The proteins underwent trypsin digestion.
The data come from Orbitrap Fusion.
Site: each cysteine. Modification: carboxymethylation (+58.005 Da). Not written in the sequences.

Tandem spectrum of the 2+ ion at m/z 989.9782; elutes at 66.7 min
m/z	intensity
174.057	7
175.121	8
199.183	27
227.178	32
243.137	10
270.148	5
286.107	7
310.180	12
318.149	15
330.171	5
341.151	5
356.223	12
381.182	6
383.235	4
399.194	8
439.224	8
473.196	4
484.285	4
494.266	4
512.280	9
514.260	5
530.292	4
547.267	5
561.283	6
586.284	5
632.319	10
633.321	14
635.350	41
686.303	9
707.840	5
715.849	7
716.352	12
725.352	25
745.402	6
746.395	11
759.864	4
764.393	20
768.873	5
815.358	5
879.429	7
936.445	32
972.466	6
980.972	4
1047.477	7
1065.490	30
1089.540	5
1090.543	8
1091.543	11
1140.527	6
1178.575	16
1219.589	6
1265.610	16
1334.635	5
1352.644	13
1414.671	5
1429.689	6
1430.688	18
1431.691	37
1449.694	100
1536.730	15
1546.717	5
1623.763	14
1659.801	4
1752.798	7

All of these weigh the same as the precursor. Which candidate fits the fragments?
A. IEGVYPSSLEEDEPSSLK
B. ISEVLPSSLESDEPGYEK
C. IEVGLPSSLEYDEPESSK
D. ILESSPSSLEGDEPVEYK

ILESSPSSLEGDEPVEYK, option D.

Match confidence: firm
Fragment matches: 1449.69 -> y13; 635.35 -> y5; 1431.69 -> y13-H2O; 936.45 -> y8; 227.18 -> b2; 1065.49 -> y9; 199.18 -> a2; 725.35 -> y13++; 764.39 -> y6; 1178.58 -> y10; 1265.61 -> y11; 1536.73 -> y14; 1623.76 -> y15; 1352.64 -> y12; 356.22 -> b3; 716.35 -> y13-H2O++; 310.18 -> y2; 243.14 -> LE internal; 512.28 -> b5-H2O; 439.22 -> y3; 1752.80 -> y16; 1047.48 -> y9-H2O; 879.43 -> y7; 514.26 -> PSSLE internal; 1334.64 -> y12-H2O; 768.87 -> y14++; 330.17 -> LES internal; 530.29 -> b5; 759.86 -> y14-H2O++